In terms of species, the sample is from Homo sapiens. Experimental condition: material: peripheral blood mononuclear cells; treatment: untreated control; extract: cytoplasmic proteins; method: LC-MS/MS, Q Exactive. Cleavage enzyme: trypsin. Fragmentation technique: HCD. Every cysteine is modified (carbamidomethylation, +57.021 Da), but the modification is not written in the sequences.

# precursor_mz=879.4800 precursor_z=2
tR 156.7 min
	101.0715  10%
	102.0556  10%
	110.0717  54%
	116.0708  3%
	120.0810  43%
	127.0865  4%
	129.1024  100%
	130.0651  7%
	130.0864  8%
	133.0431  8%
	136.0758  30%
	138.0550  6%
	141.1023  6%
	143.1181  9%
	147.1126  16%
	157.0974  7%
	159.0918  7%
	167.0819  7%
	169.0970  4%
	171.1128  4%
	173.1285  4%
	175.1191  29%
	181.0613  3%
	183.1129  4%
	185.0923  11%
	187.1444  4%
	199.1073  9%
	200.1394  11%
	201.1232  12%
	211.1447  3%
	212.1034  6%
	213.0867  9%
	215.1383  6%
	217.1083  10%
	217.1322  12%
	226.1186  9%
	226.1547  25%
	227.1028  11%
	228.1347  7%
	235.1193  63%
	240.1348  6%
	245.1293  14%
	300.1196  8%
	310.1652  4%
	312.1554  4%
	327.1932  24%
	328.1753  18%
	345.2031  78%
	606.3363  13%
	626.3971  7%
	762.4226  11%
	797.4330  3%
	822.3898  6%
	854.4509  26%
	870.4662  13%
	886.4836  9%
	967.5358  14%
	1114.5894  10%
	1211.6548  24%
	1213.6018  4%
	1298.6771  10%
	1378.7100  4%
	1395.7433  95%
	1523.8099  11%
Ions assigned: y1 175.1191 | y6 797.4330 | y7 854.4509 | y8 967.5358 | y10 1211.6548 | y10(2+) 606.3363 | y11 1298.6771 | y12 1395.7433 | y13(2+) 762.4226 | b2 235.1193 | y12-NH3 1378.7100 | b2-H2O 217.1083 | b3-H2O 345.2031 | b8-H2O 886.4836 | precursor-H2O(2+) 870.4662 | internal IG-CO 143.1181 | internal PS-CO 157.0974 | internal PS-H2O 167.0819 | internal IG 171.1128 | internal PS 185.0923 | internal LT-CO 187.1444 | internal NL-CO 200.1394 | internal LT 215.1383 | internal PF-CO 217.1322 | internal PK 226.1547 | internal NL 228.1347 | internal PF 245.1293 | imm(H) 110.0717 | imm(F) 120.0810
Proposed peptide: HPKPSPFIGNLTFFR
ID confidence: 99%
Modified residues: none; Matched intensity: 61%; Protein: Thromboxane-A synthase (TBXAS1, P24557); Residues: 46-60; Stretches of unproven order: H1-P2, P6-F7, N10-F14